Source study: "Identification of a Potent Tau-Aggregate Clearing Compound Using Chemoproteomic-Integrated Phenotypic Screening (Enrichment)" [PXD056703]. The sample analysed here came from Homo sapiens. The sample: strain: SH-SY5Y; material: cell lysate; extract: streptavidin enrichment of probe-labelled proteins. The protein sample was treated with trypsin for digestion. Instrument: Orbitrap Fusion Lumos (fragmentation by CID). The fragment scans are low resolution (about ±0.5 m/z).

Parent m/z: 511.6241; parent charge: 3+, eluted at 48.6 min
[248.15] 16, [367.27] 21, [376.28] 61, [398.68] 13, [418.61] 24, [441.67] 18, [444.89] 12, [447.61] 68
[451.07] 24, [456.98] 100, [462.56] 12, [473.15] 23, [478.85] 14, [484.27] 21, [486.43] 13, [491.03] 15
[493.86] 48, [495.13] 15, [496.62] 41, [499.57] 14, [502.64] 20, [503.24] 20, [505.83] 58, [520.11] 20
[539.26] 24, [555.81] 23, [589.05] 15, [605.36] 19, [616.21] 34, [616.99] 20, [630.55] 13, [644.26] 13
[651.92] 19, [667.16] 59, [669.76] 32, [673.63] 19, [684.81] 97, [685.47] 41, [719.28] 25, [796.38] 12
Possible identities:
1. [+229.1629]-QHLSGNQYK[+229.1629]	strong, 90%
PTMs: a TMT 6/10/11-plex tag on the N-terminus and a TMT 6/10/11-plex tag on K9
Error: -0.5 ppm
Matched intensity: 22%
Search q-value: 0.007
Source protein: Coiled-coil domain-containing protein 85A (CCDC85A, Q96PX6)
Residues: 542-550
Protein's organism: Homo sapiens
Order taken from the database: Q1-H2, L3-N6
Peak assignments: 376.28 = y(1), 667.16 = y(3), 505.83 = precursor-H2O(3+), 539.26 = y(2), 520.11 = y(7)(2+), 248.15 = b(2)(2+), 495.13 = b(2)